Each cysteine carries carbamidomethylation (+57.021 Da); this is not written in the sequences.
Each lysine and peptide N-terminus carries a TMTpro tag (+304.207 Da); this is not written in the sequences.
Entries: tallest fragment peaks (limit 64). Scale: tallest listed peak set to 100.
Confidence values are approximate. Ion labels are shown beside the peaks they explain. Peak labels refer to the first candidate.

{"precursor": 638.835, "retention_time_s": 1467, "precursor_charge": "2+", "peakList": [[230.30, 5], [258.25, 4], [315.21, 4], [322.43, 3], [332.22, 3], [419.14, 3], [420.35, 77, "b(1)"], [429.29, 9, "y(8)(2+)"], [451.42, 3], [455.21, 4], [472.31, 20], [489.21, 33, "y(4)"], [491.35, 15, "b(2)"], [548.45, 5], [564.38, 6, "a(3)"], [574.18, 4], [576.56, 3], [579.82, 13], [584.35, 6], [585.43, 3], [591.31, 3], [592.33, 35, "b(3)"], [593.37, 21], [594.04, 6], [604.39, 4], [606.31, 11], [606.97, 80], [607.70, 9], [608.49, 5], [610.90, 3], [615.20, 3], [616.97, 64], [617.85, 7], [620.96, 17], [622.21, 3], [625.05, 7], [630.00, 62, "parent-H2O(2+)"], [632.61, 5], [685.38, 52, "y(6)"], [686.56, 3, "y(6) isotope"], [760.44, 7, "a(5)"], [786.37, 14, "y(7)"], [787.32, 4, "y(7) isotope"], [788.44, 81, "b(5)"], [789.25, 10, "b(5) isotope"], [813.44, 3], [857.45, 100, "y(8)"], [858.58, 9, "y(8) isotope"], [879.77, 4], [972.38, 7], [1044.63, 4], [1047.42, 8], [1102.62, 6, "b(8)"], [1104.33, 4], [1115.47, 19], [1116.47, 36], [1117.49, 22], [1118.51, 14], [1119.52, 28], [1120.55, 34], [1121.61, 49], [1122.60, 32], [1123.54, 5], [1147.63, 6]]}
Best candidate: DATPVPCGR, near certain
Molecular formula: C47[13C]7H90N14[15N]2O17S
Matched intensity: 46%
Protein's organism: Homo sapiens
Measured neutral mass: 1275.655 Da
Residues whose order the peaks leave open: P4-V5, P6-G8

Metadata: The sample material stems from Homo sapiens. Recorded for this sample: material: cultured cells; health: pancreatic ductal adenocarcinoma (KRAS mutant); extract: total peptides (global proteome); multiplexed conditions: SCH772984 1 uM vs vehicle (DMSO), 1 h and 24 h; fraction: 8. The proteins underwent trypsin digestion. Instrument = Orbitrap Fusion Lumos; fragmentation = CID. Expect fragment mass errors of up to 0.5 m/z.